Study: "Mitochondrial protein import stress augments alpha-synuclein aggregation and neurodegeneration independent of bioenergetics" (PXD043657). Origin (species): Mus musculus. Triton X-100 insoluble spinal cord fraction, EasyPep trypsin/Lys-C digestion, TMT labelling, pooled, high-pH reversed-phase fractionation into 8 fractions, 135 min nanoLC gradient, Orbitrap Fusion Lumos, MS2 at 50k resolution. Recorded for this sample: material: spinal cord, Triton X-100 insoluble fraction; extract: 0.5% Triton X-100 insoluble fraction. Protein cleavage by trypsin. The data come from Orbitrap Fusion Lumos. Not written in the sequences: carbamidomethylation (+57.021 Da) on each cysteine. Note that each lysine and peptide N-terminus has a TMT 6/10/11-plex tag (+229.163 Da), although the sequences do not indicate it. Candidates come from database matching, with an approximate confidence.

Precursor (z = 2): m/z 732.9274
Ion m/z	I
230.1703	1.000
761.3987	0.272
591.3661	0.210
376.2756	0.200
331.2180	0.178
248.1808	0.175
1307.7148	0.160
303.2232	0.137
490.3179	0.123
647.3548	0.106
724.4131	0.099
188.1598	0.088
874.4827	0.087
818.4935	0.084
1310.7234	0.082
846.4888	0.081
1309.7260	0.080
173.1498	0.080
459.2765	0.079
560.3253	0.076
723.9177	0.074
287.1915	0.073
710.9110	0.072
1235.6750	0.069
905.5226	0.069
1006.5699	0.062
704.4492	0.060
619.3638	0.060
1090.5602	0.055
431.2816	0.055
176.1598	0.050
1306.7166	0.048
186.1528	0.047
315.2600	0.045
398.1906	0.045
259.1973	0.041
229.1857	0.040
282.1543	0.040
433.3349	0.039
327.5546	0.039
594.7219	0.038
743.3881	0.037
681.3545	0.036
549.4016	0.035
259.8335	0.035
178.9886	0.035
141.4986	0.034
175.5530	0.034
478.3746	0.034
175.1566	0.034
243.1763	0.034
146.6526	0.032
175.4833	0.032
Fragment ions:
mz,ion
376.2756,y(1) +K
490.3179,y(2) +N
591.3661,y(3) +T
704.4492,y(4) +I
818.4935,y(5) +N
905.5226,y(6) +S
1006.5699,y(7) +T
331.2180,b(1) +T
459.2765,b(2) +Q
560.3253,b(3) +T
647.3548,b(4) +S
761.3987,b(5) +N
874.4827,b(6) +I
743.3881,b(5)-H2O
303.2232,a(1)
431.2816,a(2)
619.3638,a(4)
846.4888,a(6)
723.9177,precursor-H2O 2+
724.4131,precursor-NH3 2+
230.1703,intact tag
Sequence: TQTSNITNK, 0.99
Mods: only the fixed ones
Calculated mass: 1463.8350 Da
Precursor error: +3.6 ppm
Matched intensity: 64%
Cleavages seen: 8 of 8
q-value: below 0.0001
Species: Mus musculus
Stretches of unproven order: none